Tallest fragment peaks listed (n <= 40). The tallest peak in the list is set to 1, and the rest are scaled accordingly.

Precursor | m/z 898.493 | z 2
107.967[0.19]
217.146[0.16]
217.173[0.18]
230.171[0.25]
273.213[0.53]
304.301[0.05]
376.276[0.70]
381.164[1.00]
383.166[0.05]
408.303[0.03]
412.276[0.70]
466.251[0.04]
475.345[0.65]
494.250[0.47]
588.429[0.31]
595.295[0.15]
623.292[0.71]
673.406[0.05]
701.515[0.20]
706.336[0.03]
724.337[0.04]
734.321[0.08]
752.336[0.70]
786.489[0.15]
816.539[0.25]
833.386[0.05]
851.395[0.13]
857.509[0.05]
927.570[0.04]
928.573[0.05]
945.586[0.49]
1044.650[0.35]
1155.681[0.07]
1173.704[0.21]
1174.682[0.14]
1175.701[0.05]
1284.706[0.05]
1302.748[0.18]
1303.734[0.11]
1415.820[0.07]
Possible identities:
1. (tmt)-C(triox)LEEVEDLIVK(tmt), high
Chemical formula: C72[13C]8H136N14[15N]2O27S
Explained intensity: 74%
Backbone bonds with an ion: 10 of 10
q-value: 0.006
Protein: 4-aminobutyrate aminotransferase, mitochondrial (Abat, P50554)
Taxon: Rattus norvegicus
Observed mass: 1794.971 Da
Fragment ions: 381.164 = b1 | 623.292 = b3 | 752.336 = b4 | 376.276 = y1 | 475.345 = y2 | 945.586 = y6 | 494.250 = b2 | 1044.650 = y7 | 588.429 = y3 | 816.539 = y5 | 230.171 = cleaved tag | 1173.704 = y8 | 701.515 = y4 | 1302.748 = y9 | 595.295 = a3 | 851.395 = b5 | 734.321 = b4-18 | 1415.820 = y10 | 1155.681 = y8-18 | 833.386 = b5-18 | 928.573 = y6-18+i | 724.337 = a4 | 927.570 = y6-18 | 466.251 = a2

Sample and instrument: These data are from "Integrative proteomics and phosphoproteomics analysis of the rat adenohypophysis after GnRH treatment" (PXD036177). organism=Rattus norvegicus. The sample: material: adenohypophysis; multiplexed conditions: negative control and GnRH (gonadorelin) treated. Proteolytic enzyme: trypsin. Instrument: Q Exactive HF (fragmentation by HCD).